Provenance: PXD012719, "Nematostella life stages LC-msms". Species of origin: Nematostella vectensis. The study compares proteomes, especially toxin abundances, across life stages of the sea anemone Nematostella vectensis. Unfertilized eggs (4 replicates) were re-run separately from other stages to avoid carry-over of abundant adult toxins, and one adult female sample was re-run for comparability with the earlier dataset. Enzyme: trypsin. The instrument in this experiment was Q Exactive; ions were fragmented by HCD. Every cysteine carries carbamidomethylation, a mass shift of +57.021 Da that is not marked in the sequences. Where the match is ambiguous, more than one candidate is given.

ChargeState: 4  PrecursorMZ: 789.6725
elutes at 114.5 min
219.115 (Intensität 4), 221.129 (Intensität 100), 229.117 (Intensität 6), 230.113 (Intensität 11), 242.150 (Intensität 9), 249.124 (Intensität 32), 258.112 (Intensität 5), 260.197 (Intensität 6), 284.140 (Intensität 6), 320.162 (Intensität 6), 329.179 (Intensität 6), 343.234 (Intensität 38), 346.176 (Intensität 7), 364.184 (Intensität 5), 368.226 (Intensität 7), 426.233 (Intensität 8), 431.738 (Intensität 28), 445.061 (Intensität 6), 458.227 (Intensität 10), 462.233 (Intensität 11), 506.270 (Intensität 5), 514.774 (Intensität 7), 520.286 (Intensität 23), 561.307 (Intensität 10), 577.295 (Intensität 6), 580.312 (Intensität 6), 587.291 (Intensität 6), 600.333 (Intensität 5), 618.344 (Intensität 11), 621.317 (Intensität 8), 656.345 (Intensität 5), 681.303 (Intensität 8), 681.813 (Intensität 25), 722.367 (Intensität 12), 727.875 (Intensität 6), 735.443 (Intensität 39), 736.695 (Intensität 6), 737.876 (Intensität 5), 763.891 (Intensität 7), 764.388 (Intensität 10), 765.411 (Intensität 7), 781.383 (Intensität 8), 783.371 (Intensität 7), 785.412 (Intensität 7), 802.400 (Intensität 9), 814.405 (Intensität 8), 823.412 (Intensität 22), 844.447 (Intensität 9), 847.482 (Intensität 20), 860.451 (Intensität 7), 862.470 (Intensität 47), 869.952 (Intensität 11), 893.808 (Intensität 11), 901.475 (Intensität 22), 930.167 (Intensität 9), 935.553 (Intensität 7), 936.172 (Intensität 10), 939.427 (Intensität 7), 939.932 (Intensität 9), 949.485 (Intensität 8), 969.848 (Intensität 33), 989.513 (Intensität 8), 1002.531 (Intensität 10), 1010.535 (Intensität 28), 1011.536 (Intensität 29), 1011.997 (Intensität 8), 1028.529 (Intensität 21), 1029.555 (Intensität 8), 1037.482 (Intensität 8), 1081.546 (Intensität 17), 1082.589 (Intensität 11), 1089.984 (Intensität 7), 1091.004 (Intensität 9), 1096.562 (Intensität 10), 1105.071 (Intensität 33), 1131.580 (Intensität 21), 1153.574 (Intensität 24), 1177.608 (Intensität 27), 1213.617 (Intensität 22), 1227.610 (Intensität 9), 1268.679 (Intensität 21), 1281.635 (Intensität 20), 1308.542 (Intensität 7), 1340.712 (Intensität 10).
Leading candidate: TFTQVEIKPEMIGHYLGEFSITYKPVK
Confidence: probable
Lower-ranked matches: nothing close
PTMs: none
Calculated mass: 3154.6413 Da
Intensity explained: 37%
Bonds covered: 10 of 26
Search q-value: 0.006
Protein match: 40S ribosomal protein S15 (NEMVEDRAFT_v1g181408, A7RS93)
Species: Nematostella vectensis
Observed mass: 3154.661 Da
Order not shown by the fragments: T1-F2, Q4-V5, E6-K8, P9-I12, H14-L16, G17-F19, S20-I21, T22-K24, P25-K27
Annotation: 343.234: y3; 735.443: y6; 368.226: y6 2+; 935.553: y8; 1268.679: y11; 561.307: y14 3+; 869.952: y15 2+; 580.312: y15 3+; 1105.071: y19 2+; 860.451: y22 3+; 936.172: y24 3+; 969.848: y25 3+; 249.124: b2; 577.295: b5; 737.876: b13 2+; 1096.562: y19-NH3 2+; 802.400: b7-NH3; 1028.529: b18-H2O 2+; 221.129: a2; 785.412: prec-NH3 4+; 329.179: TQV internal; 458.227: TQVE internal